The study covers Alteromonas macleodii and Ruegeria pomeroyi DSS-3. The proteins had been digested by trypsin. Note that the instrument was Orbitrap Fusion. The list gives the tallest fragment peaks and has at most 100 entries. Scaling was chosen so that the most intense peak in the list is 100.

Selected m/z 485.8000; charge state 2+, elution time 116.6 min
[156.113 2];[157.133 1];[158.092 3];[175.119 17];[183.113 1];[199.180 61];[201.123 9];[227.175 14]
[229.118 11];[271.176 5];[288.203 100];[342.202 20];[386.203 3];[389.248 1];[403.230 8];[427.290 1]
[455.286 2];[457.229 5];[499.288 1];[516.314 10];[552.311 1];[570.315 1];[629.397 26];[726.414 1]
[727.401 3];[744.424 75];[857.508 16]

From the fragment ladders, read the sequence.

Neutral precursor mass: 969.585 Da, from m/z 485.8000 at charge 2+.

Series: y; read from: C-terminus; start: water plus a proton (19.018):
y1 175.119: +156.101 = R
y2 288.203: +113.084 = L/I
y3 403.230: +115.027 = D
y4 516.314: +113.084 = L/I
y5 629.397: +113.083 = L/I
y6 744.424: +115.027 = D
y7 857.508: +113.084 = L/I
Last y -> MH+ (whole peptide): 113.08 = L/I

b ladder, starting at 1.007 for a proton, read from the N-terminus:
b2 227.175: +226.168 = tentatively L/I + L/I
b3 342.202: +115.027 = D
b4 455.286: +113.084 = L/I

The peptide LLDLLDIR is the match, with a theoretical mass of 969.586 Da. The steps do not tell L from I, so the letters chosen there are not shown by the ladders.

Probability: 0.99
Ions assigned: y2 (288.203), y6 (744.424), a2 (199.180), y5 (629.397), b3 (342.202), y1 (175.119), y7 (857.508), b2 (227.175), int. LD (229.118), y4 (516.314), int. LD-CO (201.123), y3 (403.230), y2-NH3 (271.176), int. DLLD (457.229), y1-NH3 (158.092), y3-NH3 (386.203), y6-NH3 (727.401), b4 (455.286), y6-H2O (726.414), a4 (427.290), y4-NH3 (499.288)